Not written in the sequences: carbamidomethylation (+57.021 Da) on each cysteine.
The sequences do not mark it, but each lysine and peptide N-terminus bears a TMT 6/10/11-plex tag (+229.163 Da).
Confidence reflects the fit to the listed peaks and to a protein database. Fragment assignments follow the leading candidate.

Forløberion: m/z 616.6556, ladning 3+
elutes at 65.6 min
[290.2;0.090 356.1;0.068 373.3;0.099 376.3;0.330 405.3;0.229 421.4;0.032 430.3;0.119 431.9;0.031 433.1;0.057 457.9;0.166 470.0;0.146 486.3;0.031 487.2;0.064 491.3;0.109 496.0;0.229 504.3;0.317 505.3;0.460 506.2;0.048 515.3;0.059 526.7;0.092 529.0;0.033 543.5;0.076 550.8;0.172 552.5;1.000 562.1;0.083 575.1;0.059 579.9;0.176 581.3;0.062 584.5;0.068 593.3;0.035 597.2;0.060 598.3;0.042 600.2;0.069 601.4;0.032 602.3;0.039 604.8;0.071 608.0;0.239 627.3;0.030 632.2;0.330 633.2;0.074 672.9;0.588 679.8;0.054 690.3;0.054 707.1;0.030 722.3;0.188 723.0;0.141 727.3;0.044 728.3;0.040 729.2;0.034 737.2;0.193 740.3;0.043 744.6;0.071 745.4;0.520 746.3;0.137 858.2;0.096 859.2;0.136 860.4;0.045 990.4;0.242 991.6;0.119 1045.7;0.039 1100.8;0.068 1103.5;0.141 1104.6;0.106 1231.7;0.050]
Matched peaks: y2 = 290.2, y6^2+ = 373.3, y3 = 405.3, b6^2+ = 496.0, y4 = 504.3, b2 = 515.3, b7^2+ = 552.5, y10-18^2+ = 608.0, y5 = 632.2, y5 isotope = 633.2, b9^2+ = 672.9, b10^2+ = 722.3, b4 = 744.6, y6 = 745.4, y6 isotope = 746.3, b5 = 859.2, b5 isotope = 860.4, b6 = 990.4, b6 isotope = 991.6, b7 = 1103.5
Best match: VWTQDMILQVDDR, 99%
PTMs: only the fixed ones
Molecular formula: C78[13C]4H131N20[15N]O25S
Error: -0.0 ppm
Share of listed intensity explained: 56%
Backbone bonds with an ion: 9 of 12
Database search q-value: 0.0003
Protein match: Epidermal growth factor receptor kinase substrate 8 (EPS8, Q12929)
Protein positions: 100-112

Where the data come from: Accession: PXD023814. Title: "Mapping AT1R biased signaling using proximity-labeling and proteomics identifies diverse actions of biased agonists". Organism(s): Homo sapiens. Sample conditions: material: cells (streptavidin-enriched proximity-labeled proteins); genotype: doxycycline-inducible AT1R-APEX overexpression; extract: biotin-streptavidin enrichment; method: TMT multiplexed labeling, Orbitrap. The digestion used trypsin. Frag. method: CID. Fragment masses are of low resolution, good to about 0.5 m/z.